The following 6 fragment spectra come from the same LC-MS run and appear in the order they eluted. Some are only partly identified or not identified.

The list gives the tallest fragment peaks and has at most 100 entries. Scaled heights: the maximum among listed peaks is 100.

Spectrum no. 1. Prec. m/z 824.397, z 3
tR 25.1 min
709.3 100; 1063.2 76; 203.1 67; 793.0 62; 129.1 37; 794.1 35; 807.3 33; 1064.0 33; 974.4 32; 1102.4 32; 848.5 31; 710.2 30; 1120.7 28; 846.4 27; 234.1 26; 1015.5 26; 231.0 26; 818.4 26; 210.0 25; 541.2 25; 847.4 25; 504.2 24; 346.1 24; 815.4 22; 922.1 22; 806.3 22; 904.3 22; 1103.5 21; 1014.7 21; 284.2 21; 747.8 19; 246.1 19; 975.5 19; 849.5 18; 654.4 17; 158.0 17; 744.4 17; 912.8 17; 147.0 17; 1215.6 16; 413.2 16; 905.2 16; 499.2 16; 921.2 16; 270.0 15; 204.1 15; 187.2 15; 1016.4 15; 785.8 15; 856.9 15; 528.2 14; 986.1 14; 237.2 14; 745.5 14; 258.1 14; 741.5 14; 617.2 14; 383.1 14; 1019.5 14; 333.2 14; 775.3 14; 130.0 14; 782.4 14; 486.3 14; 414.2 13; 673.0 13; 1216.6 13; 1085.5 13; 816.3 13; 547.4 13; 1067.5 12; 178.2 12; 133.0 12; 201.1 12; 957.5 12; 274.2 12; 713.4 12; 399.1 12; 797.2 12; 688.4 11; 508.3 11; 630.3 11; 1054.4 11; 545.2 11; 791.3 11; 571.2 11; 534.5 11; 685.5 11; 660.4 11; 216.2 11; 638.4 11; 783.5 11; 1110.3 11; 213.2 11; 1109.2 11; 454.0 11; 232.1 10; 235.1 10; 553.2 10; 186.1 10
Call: MVDPGEEQPTQENPKENTLVSK with an M+1 precursor (prob. 0.90)
Annotated peaks: 129.1 y1-H2O, 147.0 y1, 203.1 a2, 231.0 b2, 234.1 y2, 333.2 y3, 346.1 b3, 547.4 y5, 709.3 y19³⁺, 744.4 y13²⁺, 793.0 y14²⁺, 818.4 precursor-H2O³⁺, 856.9 y15²⁺, 986.1 y17²⁺, 1014.7 y18²⁺, 1015.5 y9, 1016.4 y9 13C, 1063.2 y19²⁺, 1120.7 y20²⁺

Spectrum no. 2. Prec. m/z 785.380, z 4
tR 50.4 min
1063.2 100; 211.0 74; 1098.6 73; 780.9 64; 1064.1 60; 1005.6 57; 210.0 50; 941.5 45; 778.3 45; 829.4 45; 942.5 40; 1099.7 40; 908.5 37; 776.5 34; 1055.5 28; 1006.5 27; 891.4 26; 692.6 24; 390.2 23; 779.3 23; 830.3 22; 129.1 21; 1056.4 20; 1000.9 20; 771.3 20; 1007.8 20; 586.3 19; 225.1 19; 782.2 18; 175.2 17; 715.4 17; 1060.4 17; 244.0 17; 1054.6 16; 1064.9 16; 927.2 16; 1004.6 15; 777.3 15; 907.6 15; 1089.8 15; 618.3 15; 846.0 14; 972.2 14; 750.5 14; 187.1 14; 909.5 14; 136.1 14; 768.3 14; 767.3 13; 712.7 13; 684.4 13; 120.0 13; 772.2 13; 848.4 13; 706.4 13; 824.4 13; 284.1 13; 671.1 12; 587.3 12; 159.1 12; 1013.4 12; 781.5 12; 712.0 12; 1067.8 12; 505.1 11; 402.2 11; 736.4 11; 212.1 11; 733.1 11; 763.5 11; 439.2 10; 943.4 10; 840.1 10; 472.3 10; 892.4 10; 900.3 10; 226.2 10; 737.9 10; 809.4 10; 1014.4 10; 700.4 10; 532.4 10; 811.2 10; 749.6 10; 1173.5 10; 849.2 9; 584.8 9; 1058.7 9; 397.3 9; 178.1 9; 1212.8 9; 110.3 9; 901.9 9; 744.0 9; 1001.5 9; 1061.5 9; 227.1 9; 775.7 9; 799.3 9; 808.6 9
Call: HSTIFENLAN[+0.9840]KADRDQYELLC[+57.0215]LDNTR with an M+1 precursor (prob. 0.90)
Annotated peaks: 120.0 F immonium, 136.1 Y immonium, 175.2 y1, 225.1 b2, 390.2 y3, 439.2 b4, 505.1 y4, 586.3 b5, 618.3 y5, 715.4 b6, 778.3 y6, 779.3 y6 13C, 780.9 precursor-H2O⁴⁺, 829.4 b7, 830.3 b7 13C, 848.4 y13²⁺ or b15-H2O²⁺, 891.4 y7, 892.4 y7 13C, 941.5 y15²⁺, 1004.6 y8, 1005.6 y16²⁺, 1013.4 b9, 1063.2 y17²⁺, 1067.8 b18²⁺, 1098.6 y18²⁺

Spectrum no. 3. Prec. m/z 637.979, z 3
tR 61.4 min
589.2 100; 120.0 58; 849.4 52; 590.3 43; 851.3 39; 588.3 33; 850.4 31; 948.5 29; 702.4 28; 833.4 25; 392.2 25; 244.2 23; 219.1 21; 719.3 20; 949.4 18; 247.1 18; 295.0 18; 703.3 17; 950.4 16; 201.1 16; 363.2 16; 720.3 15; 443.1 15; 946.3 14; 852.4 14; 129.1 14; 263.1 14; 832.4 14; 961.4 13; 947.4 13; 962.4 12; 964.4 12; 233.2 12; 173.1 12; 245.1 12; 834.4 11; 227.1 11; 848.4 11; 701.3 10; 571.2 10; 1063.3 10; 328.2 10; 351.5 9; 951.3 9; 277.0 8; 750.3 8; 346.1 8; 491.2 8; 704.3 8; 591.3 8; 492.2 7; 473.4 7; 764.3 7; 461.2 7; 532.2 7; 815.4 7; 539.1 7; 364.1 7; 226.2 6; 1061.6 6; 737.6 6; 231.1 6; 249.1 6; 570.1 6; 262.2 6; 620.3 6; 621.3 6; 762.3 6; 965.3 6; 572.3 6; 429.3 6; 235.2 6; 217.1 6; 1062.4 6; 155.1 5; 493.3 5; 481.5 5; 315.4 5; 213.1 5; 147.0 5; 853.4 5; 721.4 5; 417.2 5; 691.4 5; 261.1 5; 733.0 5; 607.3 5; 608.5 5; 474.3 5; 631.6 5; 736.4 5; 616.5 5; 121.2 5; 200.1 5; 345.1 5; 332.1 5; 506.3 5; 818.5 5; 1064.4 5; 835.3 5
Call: AQ[+0.9840]GFTEDTIVFLPQ[+0.9840]TDK (prob. 0.95)
Annotated peaks: 120.0 F immonium, 129.1 y1-H2O, 147.0 y1, 173.1 a2, 201.1 b2, 244.2 y2-H2O, 262.2 y2, 345.1 y3-H2O, 346.1 y3-NH3, 363.2 y3, 506.3 b5, 532.2 b10²⁺, 589.2 y5, 590.3 y5 13C, 702.4 y6, 750.3 b7, 832.4 y7-NH3, 833.4 b8-H2O, 834.4 b8-H2O 13C, 849.4 y7, 850.4 y7 13C, 851.3 b8, 852.4 b8 13C, 948.5 y8, 949.4 y8 13C, 964.4 b9, 965.3 b9 13C, 1061.6 y9, 1063.3 b10, 1064.4 b10 13C

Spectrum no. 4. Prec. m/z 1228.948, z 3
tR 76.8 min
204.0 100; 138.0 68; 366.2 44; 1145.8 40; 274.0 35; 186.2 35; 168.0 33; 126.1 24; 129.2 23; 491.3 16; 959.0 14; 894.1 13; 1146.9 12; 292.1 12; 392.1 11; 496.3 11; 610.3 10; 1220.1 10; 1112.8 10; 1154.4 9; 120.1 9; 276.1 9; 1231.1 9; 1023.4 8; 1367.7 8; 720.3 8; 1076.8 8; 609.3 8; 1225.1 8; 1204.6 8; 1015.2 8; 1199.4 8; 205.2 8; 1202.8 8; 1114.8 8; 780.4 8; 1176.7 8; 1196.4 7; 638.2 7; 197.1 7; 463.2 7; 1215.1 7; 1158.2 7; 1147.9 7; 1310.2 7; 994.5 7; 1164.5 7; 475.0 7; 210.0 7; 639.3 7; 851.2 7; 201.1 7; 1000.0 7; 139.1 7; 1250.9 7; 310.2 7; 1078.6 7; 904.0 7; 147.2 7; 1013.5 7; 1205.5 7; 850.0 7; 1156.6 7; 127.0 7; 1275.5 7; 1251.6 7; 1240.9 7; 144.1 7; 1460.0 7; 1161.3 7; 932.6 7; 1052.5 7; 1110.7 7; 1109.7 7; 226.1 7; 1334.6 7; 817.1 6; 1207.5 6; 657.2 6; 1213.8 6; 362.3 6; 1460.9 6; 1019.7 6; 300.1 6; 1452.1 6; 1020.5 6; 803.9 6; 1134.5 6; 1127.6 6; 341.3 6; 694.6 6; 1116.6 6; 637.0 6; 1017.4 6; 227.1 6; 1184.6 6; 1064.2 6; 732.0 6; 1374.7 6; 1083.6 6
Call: VFDEFKPLVEEPQNLIKQ[+0.9840]NC[+57.0215]ELFEQLGEYK (prob. 0.20); or VFDEFKPLVEEPQ[+0.9840]NLIKQNC[+57.0215]ELFEQLGEYK (prob. 0.20); or VFDEFKPLVEEPQNLIKQNC[+57.0215]ELFEQ[+0.9840]LGEYK (prob. 0.15); or VFDEFKPLVEEPQNLIKQNC[+57.0215]ELFEQLGEYK with an M+1 precursor (prob. 0.10); or none of these (prob. 0.35)
Annotated peaks, assuming the first: 120.1 F immonium, 129.2 y1-H2O, 147.2 y1, 292.1 y2-H2O, 310.2 y2, 362.3 b3, 491.3 b4, 496.3 y4, 609.3 y5, 610.3 a5, 638.2 b5, 720.3 y6-NH3, 1013.5 y8, 1078.6 b18²⁺, 1204.6 b10, 1205.5 b10 13C

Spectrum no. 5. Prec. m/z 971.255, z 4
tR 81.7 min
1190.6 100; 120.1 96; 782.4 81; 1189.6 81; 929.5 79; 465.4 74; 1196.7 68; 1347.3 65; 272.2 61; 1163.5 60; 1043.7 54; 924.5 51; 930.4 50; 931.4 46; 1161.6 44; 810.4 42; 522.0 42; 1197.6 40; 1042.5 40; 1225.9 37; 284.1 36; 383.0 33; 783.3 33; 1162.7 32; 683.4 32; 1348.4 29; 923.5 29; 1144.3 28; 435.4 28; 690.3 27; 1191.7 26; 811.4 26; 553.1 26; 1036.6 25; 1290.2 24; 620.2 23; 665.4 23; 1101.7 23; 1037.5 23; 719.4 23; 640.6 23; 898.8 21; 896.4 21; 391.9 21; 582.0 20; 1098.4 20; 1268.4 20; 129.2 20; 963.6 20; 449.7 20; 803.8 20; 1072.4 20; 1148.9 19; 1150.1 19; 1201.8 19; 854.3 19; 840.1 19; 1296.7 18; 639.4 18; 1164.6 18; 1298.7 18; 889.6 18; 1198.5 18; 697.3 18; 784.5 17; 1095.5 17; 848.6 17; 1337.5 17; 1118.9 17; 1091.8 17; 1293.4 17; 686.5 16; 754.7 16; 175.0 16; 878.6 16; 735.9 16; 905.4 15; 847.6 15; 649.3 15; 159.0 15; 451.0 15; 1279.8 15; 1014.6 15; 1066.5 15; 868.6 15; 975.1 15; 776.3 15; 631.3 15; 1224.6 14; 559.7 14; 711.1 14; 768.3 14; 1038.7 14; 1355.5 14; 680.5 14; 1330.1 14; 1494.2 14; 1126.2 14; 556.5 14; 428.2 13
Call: RTVAAPSVFIFPPSDEQLKSGTASVVC[+57.0215]LLNN[+0.9840]FYPR (prob. 0.85); or none of these (prob. 0.15)
Annotated peaks: 120.1 F immonium, 129.2 a1, 175.0 y1, 272.2 y2, 391.9 b8²⁺, 428.2 b4, 465.4 b9²⁺, 522.0 b10²⁺, 665.4 b7-H2O, 683.4 b7, 697.3 y5, 735.9 b14²⁺, 782.4 b8, 783.3 b8 13C, 924.5 y7, 929.5 b9, 930.4 b9 13C, 1014.6 a10, 1042.5 b19²⁺ or b10, 1189.6 b11, 1197.6 y9, 1198.5 y9 13C, 1296.7 y10, 1298.7 y23²⁺, 1347.3 y24²⁺

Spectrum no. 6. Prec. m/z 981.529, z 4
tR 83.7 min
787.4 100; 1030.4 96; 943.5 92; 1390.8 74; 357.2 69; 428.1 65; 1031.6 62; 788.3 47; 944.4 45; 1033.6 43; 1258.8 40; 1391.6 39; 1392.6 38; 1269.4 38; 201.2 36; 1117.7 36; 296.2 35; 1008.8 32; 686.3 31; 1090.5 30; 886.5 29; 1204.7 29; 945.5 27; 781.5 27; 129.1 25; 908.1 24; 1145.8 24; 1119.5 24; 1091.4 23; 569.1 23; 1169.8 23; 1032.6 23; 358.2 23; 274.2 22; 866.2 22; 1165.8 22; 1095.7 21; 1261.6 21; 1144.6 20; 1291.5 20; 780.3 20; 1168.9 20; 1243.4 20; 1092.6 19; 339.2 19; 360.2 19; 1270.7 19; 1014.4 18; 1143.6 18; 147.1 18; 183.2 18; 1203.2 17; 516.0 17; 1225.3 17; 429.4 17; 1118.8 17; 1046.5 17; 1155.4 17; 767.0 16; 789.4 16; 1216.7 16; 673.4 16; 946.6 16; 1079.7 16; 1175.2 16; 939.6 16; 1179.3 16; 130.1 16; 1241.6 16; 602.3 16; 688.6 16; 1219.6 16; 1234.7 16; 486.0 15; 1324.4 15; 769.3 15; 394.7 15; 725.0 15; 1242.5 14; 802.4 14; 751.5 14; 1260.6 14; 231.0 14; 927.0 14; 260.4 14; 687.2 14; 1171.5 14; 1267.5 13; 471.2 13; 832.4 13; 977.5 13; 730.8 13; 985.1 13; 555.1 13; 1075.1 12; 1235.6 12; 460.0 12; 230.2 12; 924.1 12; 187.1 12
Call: LSITGTYDLKSVLGQLGITKVFSN[+0.9840]GADLSGVTEEAPLK (prob. 0.80); or none of these (prob. 0.20)
Annotated peaks: 129.1 y1-H2O, 147.1 y1, 183.2 b2-H2O, 201.2 b2, 296.2 b3-H2O, 339.2 y3-H2O, 357.2 y3, 358.2 y3 13C, 428.1 y4, 516.0 y10²⁺, 686.3 y6, 687.2 y6 13C, 725.0 b14²⁺, 751.5 y15²⁺, 769.3 y7-H2O, 787.4 y7, 788.3 y7 13C, 886.5 y8, 943.5 y9, 944.4 y9 13C, 1030.4 y10, 1031.6 y10 13C, 1117.7 y22²⁺, 1143.6 y11, 1241.6 y12-NH3 or y36³⁺, 1258.8 y12, 1261.6 b12-NH3, 1269.4 b24²⁺, 1390.8 b27²⁺

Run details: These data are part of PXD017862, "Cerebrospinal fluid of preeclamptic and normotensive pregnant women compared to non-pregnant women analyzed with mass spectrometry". The sample analysed here came from Homo sapiens. CSF (1 mL) taken before anesthetic administration, centrifuged within one hour, stored at -80 °C; label-free LC-MS/MS on an Orbitrap Fusion Lumos. Recorded for this sample: material: cerebrospinal fluid. For digestion, trypsin was used. Fragmentation by HCD; spectra measured on Orbitrap Fusion Lumos. Expect fragment mass errors of up to 0.5 m/z.